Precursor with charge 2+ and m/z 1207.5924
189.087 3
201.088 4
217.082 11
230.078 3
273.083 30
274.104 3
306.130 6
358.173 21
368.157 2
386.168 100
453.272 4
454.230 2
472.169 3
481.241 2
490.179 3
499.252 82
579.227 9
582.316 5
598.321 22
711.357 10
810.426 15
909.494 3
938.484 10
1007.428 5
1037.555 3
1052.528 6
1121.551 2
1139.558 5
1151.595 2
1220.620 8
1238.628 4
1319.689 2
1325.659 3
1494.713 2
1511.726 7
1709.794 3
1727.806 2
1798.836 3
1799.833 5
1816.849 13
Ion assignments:
ion	m/z
y3 +SEA	306.130
y6 +SGE	579.227
y10	1007.428
y17	1816.849
b2 +(+43.01)-DN	273.083
b3 +L	386.168
b4 +I	499.252
b5 +V	598.321
y2-H2O	201.088
y17-H2O	1798.836
y17-NH3	1799.833
b3-H2O	368.157
b4-H2O	481.241
a3	358.173
internal ES-CO	189.087
internal ES	217.082
internal SGE	274.104
internal PILE	453.272
internal PILEE	582.316
internal PILEEE	711.357
Leading candidate: (+43.01)-DNLIVPILEEEVQNSVSGESEA
Probability: 0.90
Elemental formula: C101H164N26O42
Explained intensity: 79%
Protein: MOB-like protein phocein (MOB4, Q9Y3A3)
Species: Homo sapiens

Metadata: Sample organism: Homo sapiens. The sample: strain: U2OS; material: cells; time: 2 h; extract: TiO2 phosphopeptide enrichment; method: SILAC; Q Exactive; fraction: TiO2 round 2, SCX fraction 01. Which fragmentation method? HCD.